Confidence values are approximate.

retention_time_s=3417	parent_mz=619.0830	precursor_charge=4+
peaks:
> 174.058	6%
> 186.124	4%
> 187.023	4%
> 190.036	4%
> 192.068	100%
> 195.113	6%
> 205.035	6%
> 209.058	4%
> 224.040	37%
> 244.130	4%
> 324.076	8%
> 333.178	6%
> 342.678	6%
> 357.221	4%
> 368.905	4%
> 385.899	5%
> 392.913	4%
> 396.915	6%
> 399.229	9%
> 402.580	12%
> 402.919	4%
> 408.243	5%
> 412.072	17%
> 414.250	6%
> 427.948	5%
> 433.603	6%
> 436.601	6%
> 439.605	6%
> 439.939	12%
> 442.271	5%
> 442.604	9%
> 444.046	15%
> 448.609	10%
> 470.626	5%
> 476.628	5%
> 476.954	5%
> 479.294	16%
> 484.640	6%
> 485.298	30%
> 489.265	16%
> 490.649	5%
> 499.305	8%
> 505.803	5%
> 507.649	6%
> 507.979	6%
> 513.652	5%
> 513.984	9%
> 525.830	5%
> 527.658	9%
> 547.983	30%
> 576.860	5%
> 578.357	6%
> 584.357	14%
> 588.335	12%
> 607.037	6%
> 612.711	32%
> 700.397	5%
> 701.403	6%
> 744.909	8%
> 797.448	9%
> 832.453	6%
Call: QMKNEVAALTAAGKEVMIVGVGEK
Chance of being right: 60%
Precursor neutral mass: 2472.303 Da
Peak labels: 489.27 [y5], 588.34 [y6], 744.91 [y15²⁺], 832.45 [y8], 333.18 [y3]

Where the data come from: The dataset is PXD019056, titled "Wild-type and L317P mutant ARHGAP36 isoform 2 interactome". Derived from Mus musculus. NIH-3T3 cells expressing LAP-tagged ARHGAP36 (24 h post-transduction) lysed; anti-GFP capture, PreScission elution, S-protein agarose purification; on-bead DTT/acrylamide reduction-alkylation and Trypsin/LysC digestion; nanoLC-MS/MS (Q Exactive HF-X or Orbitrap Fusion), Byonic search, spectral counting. Peptides were produced with trypsin as the protease.